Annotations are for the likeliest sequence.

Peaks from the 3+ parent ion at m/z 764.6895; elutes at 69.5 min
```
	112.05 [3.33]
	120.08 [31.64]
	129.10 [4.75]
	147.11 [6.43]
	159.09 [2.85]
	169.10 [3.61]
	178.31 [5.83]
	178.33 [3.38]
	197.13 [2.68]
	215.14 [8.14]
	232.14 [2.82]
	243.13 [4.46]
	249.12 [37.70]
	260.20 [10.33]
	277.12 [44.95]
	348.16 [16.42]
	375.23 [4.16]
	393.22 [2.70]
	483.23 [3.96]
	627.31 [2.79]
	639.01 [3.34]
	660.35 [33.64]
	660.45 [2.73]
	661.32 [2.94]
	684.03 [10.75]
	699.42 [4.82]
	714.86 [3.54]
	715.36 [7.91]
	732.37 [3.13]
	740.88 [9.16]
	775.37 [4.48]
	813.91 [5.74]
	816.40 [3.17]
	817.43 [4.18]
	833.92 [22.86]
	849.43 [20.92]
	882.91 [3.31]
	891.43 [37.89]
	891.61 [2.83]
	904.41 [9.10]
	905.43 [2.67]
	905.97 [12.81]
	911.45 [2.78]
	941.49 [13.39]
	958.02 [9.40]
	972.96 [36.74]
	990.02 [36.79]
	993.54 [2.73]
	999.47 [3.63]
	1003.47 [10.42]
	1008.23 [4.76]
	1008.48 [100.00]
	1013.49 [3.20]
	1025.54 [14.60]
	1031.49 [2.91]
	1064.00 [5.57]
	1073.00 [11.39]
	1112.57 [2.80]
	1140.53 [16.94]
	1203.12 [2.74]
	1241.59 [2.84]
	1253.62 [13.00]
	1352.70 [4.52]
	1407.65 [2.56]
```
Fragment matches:
147.11,y1 +K
260.20,y2 +L
375.23,y3 +D
661.32,y6 +GND
775.37,y7 +N
904.41,y8 +E
1003.47,y9 +V
1140.53,y10 +H
1253.62,y11 +L
627.31,y11++
1352.70,y12 +V
740.88,y13++ +Q
833.92,y14++ +W
891.43,y15++ +D
972.96,y16++ +Y
1008.48,y17++ +A
1073.00,y18++ +E
277.12,b2 +FE
348.16,b3 +A
129.10,y1-H2O
732.37,y13-NH3++
882.91,y15-NH3++
999.47,y17-H2O++
1064.00,y18-H2O++
249.12,a2
120.08,Imm-F
159.09,Imm-W
Shortlist: {"FEAYDWQVLHVENGNDDLK": "99%"}
PTMs: none
Monoisotopic mass: 2291.0495 Da
Precursor error: -1.2 ppm
Share of listed intensity explained: 64%
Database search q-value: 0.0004
Neutral mass: 2291.047 Da
Order not fixed by the main ion series: G14-D16

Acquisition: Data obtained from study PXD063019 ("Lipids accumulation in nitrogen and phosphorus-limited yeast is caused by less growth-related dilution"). The study covers Yarrowia lipolytica and Rhodotorula toruloides. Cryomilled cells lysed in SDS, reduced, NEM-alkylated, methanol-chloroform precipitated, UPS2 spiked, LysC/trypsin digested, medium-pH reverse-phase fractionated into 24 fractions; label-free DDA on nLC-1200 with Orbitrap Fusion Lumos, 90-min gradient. Conditions of this sample: strain: IFO0880; material: cells; method: label-free data-dependent acquisition, Orbitrap Fusion Lumos. Digestion protease: trypsin. The data were collected using HCD fragmentation.